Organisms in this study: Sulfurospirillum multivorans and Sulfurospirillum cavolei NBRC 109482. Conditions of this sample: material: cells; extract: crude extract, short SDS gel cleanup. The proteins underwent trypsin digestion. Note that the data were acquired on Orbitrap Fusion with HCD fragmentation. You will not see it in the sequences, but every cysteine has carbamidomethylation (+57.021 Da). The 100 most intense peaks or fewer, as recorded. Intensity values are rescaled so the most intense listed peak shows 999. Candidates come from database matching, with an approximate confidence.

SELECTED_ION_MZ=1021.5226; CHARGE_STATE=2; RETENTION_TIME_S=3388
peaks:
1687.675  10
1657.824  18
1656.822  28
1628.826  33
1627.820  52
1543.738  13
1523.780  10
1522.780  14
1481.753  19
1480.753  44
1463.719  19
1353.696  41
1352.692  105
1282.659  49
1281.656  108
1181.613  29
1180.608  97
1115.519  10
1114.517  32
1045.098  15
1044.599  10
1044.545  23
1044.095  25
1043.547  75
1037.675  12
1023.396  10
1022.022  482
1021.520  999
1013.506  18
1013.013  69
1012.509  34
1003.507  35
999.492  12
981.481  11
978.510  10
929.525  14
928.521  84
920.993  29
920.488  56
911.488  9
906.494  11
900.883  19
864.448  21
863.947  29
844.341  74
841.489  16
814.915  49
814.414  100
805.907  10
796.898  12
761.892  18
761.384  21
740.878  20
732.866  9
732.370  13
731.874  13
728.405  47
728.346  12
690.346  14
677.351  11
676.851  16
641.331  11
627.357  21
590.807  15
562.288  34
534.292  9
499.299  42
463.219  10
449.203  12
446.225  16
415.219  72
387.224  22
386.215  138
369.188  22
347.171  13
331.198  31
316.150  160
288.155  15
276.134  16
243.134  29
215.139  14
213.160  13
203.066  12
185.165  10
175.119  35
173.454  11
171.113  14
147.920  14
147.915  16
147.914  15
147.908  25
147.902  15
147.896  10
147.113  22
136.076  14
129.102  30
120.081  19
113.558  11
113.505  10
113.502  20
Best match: SDLVFQATHDSLTQLPNR (secure, 99%)
Formula: C88H140N26O30; Calculated mass: 2041.0229 Da; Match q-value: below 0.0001; Taxon: Sulfurospirillum multivorans; Measured neutral mass: 2041.031 Da
Peak annotations: y1 +R at 175.119; y3 +PN at 386.215; y4 +L at 499.299; y5 +Q at 627.357; y6 +T at 728.405; y7 +L at 841.489; y8 +S at 928.521; y9 +D at 1043.547; y10 +H at 1180.608; y10++ at 590.807; y11 +T at 1281.656; y11++ at 641.331; y12 +A at 1352.692; y12++ at 676.851; y13 +Q at 1480.753; y13++ at 740.878; y14 +F at 1627.820; y14++ at 814.414; y15++ +V at 863.947; y16++ +L at 920.488; b2 +SD at 203.066; b3 +L at 316.150; b4 +V at 415.219; b5 +F at 562.288; b6 +Q at 690.346; b7 +A at 761.384; b9 +TH at 999.492; b10 +D at 1114.517; b14 at 1543.738; b15 +L at 1656.822; y3-NH3 at 369.188; y8-NH3 at 911.488; y13-NH3 at 1463.719; y13-H2O++ at 731.874; y14-NH3++ at 805.907; b9-H2O at 981.481; a3 at 288.155; a4 at 387.224; a5 at 534.292; a15 at 1628.826; precursor-H2O++ at 1012.509; precursor-NH3++ at 1013.013; precursor++ at 1021.520; int. LV-CO at 185.165; int. LV at 213.160; int. LT at 215.139; int. FQ at 276.134; int. FQA at 347.171; Imm-F at 120.081; y12++ M+1 at 677.351; y13-H2O++ M+1 at 732.370; y13-H2O++ M+2 at 732.866; y14++ M+1 at 814.915; y15++ M+1 at 864.448; y16++ M+1 at 920.993; y8 M+1 at 929.525; precursor-NH3++ M+1 at 1013.506; precursor++ M+1 at 1022.022; y9 M+1 at 1044.545; b10 M+1 at 1115.519; y10 M+1 at 1181.613; y11 M+1 at 1282.659; y12 M+1 at 1353.696; y13 M+1 at 1481.753; b15 M+1 at 1657.824